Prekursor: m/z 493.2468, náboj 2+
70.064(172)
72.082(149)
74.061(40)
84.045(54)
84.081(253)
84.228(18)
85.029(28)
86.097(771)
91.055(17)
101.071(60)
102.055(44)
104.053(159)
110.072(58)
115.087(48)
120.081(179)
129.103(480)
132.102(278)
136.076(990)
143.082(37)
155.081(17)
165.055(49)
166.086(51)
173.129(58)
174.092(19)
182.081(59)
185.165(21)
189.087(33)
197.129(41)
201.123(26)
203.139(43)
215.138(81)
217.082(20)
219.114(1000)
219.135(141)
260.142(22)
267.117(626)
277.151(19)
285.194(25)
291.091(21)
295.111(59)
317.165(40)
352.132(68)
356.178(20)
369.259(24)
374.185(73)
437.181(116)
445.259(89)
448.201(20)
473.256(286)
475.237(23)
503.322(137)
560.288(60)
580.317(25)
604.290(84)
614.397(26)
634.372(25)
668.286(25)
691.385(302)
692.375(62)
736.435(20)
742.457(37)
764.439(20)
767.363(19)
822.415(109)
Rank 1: YMGMKGVSL, probability 99%
Modifications: none; Calculated monoisotopic mass: 984.4773 Da; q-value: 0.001; From protein: Hexokinase-2 (HK2, P52789); Residues: 588-596; Organism: Homo sapiens
Fragment annotation: V immonium at 72.082, K-NH3 immonium at 84.081, L/I immonium at 86.097, M immonium at 104.053, y1 at 132.102, Y immonium at 136.076, y2-H2O at 201.123, y2 at 219.135, internal MK at 260.142, a2 at 267.117, internal KGV at 285.194, b2 at 295.111, internal GMK at 317.165, b3 at 352.132, internal GMKG at 374.185, y5 at 503.322, b6 at 668.286, y7 at 691.385, b7 at 767.363, y8 at 822.415

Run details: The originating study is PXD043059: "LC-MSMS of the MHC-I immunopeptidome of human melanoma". The sample was obtained from Homo sapiens. The sample: extract: MHC class I immunoprecipitated peptides. These are peptides measured without any protease digest. The instrument was orbitrap.